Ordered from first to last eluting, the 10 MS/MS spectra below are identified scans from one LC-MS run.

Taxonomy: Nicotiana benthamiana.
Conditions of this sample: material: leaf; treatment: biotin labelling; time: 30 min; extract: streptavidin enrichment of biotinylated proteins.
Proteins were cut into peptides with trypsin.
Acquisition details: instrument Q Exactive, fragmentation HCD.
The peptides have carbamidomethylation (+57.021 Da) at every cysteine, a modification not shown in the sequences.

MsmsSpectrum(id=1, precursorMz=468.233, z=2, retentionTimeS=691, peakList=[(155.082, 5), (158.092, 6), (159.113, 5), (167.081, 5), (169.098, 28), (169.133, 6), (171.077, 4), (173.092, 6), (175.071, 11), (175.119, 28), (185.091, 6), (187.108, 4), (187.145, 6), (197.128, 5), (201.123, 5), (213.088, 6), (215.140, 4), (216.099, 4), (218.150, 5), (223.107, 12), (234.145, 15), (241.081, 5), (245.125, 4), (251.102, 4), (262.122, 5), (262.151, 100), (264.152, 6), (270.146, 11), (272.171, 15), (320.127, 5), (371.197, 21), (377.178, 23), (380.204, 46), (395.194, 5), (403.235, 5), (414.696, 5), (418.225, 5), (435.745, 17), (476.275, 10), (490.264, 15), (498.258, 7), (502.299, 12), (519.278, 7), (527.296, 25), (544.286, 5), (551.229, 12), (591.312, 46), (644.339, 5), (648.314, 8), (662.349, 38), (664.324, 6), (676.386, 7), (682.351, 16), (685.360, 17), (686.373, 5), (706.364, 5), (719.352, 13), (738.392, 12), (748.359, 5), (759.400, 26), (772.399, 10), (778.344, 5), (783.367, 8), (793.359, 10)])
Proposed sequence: YSSAPSAPR
How sure: fairly high
Peak identities: 158.092 is y1-17; 175.119 is y1; 223.107 is a2; 251.102 is b2; 264.152 is y5^2+; 272.171 is y2; 320.127 is b3-18; 527.296 is y5; 685.360 is y7; 772.399 is y8

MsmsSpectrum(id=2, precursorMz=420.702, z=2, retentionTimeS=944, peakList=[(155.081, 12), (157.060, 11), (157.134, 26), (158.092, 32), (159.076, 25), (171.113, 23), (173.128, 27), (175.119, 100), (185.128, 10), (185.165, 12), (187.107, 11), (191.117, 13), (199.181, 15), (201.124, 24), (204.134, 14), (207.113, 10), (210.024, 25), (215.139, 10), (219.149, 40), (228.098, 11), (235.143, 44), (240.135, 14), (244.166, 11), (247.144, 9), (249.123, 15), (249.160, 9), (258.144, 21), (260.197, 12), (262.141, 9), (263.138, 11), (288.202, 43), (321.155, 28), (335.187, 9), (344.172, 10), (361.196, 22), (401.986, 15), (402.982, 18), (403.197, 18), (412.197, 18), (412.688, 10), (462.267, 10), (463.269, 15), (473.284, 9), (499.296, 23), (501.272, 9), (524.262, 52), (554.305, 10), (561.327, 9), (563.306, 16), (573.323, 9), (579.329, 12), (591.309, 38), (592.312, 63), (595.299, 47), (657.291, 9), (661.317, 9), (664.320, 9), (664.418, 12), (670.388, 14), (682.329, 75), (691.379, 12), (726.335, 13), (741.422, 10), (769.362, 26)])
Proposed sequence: ASSAYWR
How sure: high
Peak identities: 158.092 is y1-17; 159.076 is b2; 175.119 is y1; 228.098 is b3-18; 344.172 is y2-17; 361.196 is y2; 524.262 is y3; 595.299 is y4; 664.320 is y5-18; 682.329 is y5; 769.362 is y6

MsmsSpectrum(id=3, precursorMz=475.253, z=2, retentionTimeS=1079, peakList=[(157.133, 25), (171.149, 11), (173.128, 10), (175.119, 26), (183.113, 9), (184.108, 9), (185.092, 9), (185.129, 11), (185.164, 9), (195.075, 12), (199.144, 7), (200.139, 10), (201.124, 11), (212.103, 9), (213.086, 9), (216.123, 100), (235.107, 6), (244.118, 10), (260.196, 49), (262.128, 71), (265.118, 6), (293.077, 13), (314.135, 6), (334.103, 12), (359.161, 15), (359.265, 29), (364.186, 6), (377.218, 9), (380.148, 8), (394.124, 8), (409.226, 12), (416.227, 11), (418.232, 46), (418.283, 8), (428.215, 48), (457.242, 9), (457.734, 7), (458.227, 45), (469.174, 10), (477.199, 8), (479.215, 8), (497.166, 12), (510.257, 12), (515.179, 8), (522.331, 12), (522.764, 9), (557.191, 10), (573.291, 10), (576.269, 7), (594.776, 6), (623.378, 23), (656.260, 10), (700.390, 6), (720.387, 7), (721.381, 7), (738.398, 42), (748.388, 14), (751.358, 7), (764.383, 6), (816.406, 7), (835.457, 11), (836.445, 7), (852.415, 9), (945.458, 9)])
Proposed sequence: NPDTYVLK
How sure: high
Peak identities: 184.108 is a2; 195.075 is b2-17; 212.103 is b2; 260.196 is y2; 314.135 is internal PDT; 359.265 is y3; 364.186 is internal TYV; 380.148 is internal DTY; 409.226 is y7-18^2+; 418.232 is y7^2+; 477.199 is internal PDTY; 479.215 is internal DTYV; 522.331 is y4; 576.269 is internal PDTYV; 623.378 is y5; 720.387 is y6-18; 721.381 is y6-17; 738.398 is y6; 835.457 is y7

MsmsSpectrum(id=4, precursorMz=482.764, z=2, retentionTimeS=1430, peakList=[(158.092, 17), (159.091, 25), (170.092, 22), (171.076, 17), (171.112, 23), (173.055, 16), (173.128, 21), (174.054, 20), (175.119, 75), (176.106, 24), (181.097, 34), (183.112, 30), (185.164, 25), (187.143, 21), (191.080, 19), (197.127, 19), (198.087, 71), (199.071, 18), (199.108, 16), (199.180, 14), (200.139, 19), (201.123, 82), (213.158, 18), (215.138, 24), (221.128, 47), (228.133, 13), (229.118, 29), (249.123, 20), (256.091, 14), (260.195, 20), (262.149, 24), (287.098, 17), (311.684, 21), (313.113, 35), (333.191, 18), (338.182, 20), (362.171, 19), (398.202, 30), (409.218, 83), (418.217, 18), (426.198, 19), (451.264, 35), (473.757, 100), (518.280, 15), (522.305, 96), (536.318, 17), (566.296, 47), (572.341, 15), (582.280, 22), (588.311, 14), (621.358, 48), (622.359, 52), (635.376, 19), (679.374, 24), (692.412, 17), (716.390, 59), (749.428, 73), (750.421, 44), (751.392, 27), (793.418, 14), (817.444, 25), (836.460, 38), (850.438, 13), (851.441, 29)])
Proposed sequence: QSGGLLFSR
How sure: high
Peak identities: 158.092 is y1-17; 175.119 is y1; 198.087 is b2-18; 199.071 is b2-17; 228.133 is internal GGL; 256.091 is b3-17; 262.149 is y2; 313.113 is b4-17; 409.218 is y3; 426.198 is b5-17; 473.757 is p-18^2+; 522.305 is y4; 635.376 is y5; 692.412 is y6; 749.428 is y7; 836.460 is y8

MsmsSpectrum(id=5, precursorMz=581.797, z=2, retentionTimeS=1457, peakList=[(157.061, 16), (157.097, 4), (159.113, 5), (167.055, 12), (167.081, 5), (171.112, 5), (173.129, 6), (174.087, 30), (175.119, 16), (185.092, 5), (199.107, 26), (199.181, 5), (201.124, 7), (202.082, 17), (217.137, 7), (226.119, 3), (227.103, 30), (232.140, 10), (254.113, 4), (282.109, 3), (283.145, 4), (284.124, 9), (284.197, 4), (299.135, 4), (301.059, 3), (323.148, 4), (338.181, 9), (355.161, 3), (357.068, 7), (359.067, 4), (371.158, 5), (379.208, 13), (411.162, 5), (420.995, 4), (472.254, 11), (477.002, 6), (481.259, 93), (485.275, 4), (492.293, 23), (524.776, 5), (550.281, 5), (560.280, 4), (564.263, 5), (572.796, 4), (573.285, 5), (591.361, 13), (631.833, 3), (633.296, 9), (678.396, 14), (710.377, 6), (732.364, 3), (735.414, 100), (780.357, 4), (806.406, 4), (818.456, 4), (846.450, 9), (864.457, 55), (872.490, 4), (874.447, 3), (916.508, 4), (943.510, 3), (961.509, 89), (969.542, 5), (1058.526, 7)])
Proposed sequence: NSPEGSVLFGR
How sure: high
Peak identities: 157.097 is internal SP-28; 167.081 is internal SP-18; 174.087 is a2; 175.119 is y1; 185.092 is internal SP; 199.107 is internal PE-28; 202.082 is b2; 227.103 is internal PE; 232.140 is y2; 282.109 is b3-17; 284.124 is internal PEG; 299.135 is b3; 371.158 is internal SPEG; 379.208 is y3; 472.254 is y9-18^2+; 481.259 is y9^2+; 492.293 is y4; 524.776 is y10^2+; 572.796 is p-18^2+; 573.285 is p-17^2+; 591.361 is y5; 678.396 is y6; 735.414 is y7; 846.450 is y8-18; 864.457 is y8; 961.509 is y9

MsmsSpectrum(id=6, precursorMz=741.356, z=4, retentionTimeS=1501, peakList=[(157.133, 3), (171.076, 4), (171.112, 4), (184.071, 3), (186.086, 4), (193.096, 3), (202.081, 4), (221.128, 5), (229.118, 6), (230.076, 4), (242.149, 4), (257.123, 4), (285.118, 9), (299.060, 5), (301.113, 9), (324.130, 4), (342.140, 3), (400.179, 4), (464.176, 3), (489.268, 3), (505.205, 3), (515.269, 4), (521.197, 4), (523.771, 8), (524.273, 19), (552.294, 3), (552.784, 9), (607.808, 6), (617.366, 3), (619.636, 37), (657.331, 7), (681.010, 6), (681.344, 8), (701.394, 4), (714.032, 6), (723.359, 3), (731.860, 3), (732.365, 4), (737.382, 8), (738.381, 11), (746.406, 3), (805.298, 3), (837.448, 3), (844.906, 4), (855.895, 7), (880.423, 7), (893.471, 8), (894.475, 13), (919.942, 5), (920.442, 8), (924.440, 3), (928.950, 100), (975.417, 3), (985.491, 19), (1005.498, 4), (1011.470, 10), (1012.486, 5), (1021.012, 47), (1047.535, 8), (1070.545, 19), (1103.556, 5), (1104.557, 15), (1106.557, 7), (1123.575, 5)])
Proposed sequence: GGSTGYDNAVALPAGGRGDEEELEKENVK
How sure: fairly high
Peak identities: 171.112 is internal AV; 184.071 is b3-18; 186.086 is internal NA; 202.081 is b3; 230.076 is internal DN; 242.149 is internal AVA; 285.118 is b4-18; 301.113 is internal DNA; 342.140 is b5-18; 400.179 is internal DNAV; 464.176 is internal YDNA; 489.268 is y4; 505.205 is b6-18; 617.366 is y5; 619.636 is y17^3+; 657.331 is y18^3+; 681.010 is y19^3+; 681.344 is y19^3+ iso1; 714.032 is y20^3+; 746.406 is y6; 844.906 is y15^2+; 880.423 is y16^2+; 919.942 is y17-18^2+; 920.442 is y17-17^2+; 928.950 is y17^2+; 975.417 is b11-18; 985.491 is y18^2+; 1021.012 is y19^2+; 1070.545 is y20^2+

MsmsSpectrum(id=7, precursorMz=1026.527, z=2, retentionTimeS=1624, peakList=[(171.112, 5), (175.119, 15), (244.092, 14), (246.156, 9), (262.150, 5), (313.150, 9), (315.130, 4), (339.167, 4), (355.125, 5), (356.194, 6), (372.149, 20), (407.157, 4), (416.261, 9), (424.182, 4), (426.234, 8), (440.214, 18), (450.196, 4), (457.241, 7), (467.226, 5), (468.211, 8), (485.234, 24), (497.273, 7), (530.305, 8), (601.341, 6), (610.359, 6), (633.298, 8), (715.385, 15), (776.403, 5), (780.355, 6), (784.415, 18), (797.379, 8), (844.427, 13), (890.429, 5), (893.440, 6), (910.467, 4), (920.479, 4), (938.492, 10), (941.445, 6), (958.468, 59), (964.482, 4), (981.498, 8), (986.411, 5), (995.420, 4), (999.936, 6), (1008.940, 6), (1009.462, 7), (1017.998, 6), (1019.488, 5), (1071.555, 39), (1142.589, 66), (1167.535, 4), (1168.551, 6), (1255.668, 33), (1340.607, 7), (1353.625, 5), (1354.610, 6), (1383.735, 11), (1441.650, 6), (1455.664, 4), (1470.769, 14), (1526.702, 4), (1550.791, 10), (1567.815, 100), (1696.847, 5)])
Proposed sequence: IGANEPSQLAINENANGLAR
How sure: high
Peak identities: 171.112 is b2; 175.119 is y1; 244.092 is internal NE; 246.156 is y2; 313.150 is internal PSQ; 315.130 is internal ANE; 339.167 is b4-17; 356.194 is b4; 372.149 is internal GANE; 416.261 is y4; 426.234 is internal PSQL; 457.241 is a5; 467.226 is b5-18; 468.211 is b5-17; 485.234 is b5; 497.273 is internal PSQLA; 530.305 is y5; 601.341 is y6; 610.359 is internal PSQLAI; 715.385 is y7; 780.355 is b8-17; 784.415 is y15^2+; 797.379 is b8; 844.427 is y8; 893.440 is b9-17; 910.467 is b9; 941.445 is y9-17; 958.468 is y9; 964.482 is b10-17; 981.498 is b10; 1071.555 is y10; 1142.589 is y11; 1255.668 is y12; 1383.735 is y13; 1470.769 is y14; 1550.791 is y15-17; 1567.815 is y15; 1696.847 is y16

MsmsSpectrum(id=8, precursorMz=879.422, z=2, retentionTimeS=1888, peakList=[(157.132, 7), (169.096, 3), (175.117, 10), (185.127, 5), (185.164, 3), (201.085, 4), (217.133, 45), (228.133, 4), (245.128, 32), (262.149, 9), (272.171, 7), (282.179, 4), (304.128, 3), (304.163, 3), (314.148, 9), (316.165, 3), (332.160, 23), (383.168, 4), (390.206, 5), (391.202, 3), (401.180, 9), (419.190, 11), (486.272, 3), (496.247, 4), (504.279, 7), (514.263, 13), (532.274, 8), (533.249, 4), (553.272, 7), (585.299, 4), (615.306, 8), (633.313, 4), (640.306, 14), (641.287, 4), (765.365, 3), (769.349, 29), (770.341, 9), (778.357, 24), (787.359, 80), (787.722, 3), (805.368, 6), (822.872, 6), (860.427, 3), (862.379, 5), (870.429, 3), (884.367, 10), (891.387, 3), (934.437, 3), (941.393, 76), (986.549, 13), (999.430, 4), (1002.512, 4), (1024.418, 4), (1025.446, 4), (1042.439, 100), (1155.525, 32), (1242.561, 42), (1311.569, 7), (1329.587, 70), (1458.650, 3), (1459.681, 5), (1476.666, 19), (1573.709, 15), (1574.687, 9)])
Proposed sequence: LAPFSSLTGDESYQSR
How sure: high
Peak identities: 157.132 is a2; 169.096 is internal AP; 175.117 is y1; 185.127 is b2; 245.128 is y2-17; 262.149 is y2; 282.179 is b3; 314.148 is internal PFS-18; 316.165 is internal APF; 332.160 is internal PFS; 390.206 is y3; 419.190 is internal PFSS; 532.274 is internal PFSSL; 553.272 is y4; 585.299 is b6-18; 640.306 is y5; 769.349 is y6; 778.357 is y14-18^2+; 787.359 is y14^2+; 822.872 is y15^2+; 870.429 is p-18^2+; 884.367 is y7; 941.393 is y8; 1024.418 is y9-18; 1042.439 is y9; 1155.525 is y10; 1242.561 is y11; 1311.569 is y12-18; 1329.587 is y12; 1458.650 is y13-18; 1476.666 is y13; 1573.709 is y14

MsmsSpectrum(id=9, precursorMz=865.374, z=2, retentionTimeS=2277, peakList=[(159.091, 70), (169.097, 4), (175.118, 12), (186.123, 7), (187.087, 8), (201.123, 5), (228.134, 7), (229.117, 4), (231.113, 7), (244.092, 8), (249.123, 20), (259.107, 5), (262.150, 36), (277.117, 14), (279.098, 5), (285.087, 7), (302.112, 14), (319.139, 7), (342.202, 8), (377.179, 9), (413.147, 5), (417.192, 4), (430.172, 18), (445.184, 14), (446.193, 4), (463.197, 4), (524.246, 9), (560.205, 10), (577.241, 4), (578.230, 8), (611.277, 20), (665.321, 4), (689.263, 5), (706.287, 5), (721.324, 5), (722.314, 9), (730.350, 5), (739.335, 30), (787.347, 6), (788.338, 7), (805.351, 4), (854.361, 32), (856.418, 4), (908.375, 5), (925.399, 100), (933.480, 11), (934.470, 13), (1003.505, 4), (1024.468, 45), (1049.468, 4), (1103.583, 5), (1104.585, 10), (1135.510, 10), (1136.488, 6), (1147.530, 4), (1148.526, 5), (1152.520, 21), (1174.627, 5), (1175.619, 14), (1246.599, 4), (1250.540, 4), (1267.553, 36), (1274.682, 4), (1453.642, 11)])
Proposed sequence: EFWDQVADQSFDSR
How sure: high
Peak identities: 159.091 is W immonium; 175.118 is y1; 228.134 is internal QV; 244.092 is internal DQ; 249.123 is a2; 259.107 is b2-18; 262.150 is y2; 277.117 is b2; 302.112 is internal WD; 377.179 is y3; 430.172 is internal WDQ; 445.184 is b3-18; 463.197 is b3; 524.246 is y4; 577.241 is internal FWDQ; 611.277 is y5; 689.263 is b5-17; 706.287 is b5; 721.324 is y6-18; 722.314 is y6-17; 739.335 is y6; 787.347 is b6-18; 805.351 is b6; 854.361 is y7; 908.375 is y8-17; 925.399 is y8; 1024.468 is y9; 1135.510 is y10-17; 1152.520 is y10; 1267.553 is y11; 1453.642 is y12

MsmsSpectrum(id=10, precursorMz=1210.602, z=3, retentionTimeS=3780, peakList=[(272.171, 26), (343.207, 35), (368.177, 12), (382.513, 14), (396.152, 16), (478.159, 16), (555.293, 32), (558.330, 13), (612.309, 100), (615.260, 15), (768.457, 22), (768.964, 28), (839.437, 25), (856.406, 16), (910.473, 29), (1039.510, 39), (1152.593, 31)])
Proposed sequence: ALEADDLQSLLIEYAELTM(ox)NDILEANIGPDAPR
How sure: fairly high
Peak identities: 272.171 is y2; 343.207 is y3; 478.159 is internal TM(ox)ND; 555.293 is y5; 612.309 is y6; 615.260 is b6; 839.437 is y8; 856.406 is b8; 910.473 is y9; 1039.510 is y10; 1152.593 is y11